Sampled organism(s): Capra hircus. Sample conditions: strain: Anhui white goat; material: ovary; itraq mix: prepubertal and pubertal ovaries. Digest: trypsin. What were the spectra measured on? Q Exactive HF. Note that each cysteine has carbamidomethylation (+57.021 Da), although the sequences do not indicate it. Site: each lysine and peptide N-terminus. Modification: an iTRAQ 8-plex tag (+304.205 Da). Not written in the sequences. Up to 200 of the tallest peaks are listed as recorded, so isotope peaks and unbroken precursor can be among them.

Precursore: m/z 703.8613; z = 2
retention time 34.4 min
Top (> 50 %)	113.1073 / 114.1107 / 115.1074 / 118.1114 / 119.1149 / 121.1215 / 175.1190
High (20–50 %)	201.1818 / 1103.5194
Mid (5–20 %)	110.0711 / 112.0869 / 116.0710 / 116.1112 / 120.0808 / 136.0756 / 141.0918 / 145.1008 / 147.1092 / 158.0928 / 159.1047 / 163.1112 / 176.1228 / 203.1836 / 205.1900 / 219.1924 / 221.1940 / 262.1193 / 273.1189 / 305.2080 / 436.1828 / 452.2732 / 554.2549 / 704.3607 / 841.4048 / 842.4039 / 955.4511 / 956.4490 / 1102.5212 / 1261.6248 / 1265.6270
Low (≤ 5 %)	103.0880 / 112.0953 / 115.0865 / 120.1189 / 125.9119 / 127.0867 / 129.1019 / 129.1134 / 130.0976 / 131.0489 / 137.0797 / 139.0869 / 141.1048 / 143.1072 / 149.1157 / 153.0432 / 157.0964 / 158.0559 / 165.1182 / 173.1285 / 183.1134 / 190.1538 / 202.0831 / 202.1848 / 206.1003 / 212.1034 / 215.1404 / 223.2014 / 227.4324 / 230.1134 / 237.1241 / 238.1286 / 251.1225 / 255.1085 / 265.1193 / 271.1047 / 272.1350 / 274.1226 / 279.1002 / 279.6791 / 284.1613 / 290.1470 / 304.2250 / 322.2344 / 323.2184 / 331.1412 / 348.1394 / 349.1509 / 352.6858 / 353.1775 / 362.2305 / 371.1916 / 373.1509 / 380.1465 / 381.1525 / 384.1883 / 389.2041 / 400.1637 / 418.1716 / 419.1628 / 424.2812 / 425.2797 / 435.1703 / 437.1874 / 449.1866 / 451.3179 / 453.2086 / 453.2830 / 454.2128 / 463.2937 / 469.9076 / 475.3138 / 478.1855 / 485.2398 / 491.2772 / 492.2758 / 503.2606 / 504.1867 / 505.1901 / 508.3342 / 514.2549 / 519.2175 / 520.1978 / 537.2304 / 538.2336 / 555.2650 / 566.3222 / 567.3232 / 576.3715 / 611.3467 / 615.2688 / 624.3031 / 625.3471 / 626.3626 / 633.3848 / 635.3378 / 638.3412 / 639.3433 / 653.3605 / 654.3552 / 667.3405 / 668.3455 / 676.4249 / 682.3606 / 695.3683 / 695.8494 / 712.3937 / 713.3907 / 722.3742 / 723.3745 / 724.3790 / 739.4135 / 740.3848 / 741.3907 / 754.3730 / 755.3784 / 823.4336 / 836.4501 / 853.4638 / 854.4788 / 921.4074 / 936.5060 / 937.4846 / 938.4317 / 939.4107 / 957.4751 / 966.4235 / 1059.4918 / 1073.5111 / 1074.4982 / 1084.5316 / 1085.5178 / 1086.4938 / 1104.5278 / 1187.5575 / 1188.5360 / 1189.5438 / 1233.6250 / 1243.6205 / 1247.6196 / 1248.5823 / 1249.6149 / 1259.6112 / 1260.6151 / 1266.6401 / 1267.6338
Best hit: FNSSITYDR [very strong]
Calculated mass: 1405.7144 Da
Order not fixed by the main ion series: none
Explained peaks: 112.0869 [immonium R-NH3] | 113.1073 [tag reporter] | 114.1107 [tag reporter] | 115.1074 [tag reporter] | 116.1112 [tag reporter] | 118.1114 [tag reporter] | 119.1149 [tag reporter] | 120.1189 [tag reporter] | 121.1215 [tag reporter] | 129.1134 [immonium R] | 136.0756 [immonium Y] | 137.0797 [immonium Y iso1] | 158.0928 [y1-NH3+] | 175.1190 [y1+] | 176.1228 [y1+ iso1] | 272.1350 [y2-H2O+] | 273.1189 [y2-NH3+] | 274.1226 [y2-NH3+ iso1] | 290.1470 [y2+] | 380.1465 [internal-TYD] | 381.1525 [internal-TYD iso1] | 389.2041 [internal-SSIT] | 424.2812 [a1+] | 436.1828 [y3-NH3+] | 437.1874 [y3-NH3+ iso1] | 452.2732 [b1+] | 453.2086 [y3+] | 537.2304 [y4-NH3+] | 538.2336 [y4-NH3+ iso1] | 554.2549 [y4+] | 566.3222 [b2+] | 567.3232 [b2+ iso1] | 635.3378 [b3-H2O+] | 653.3605 [b3+] | 667.3405 [y5+] | 712.3937 [a4+] | 713.3907 [a4+ iso1] | 722.3742 [b4-H2O+] | 723.3745 [b4-H2O+ iso1] | 724.3790 [b4-H2O+ iso2] | 740.3848 [b4+] | 741.3907 [b4+ iso1] | 754.3730 [y6+] | 836.4501 [b5-NH3+] | 841.4048 [y7+] | 853.4638 [b5+] | 936.5060 [b6-H2O+] | 937.4846 [b6-NH3+] | 938.4317 [y8-NH3+] | 955.4511 [y8+]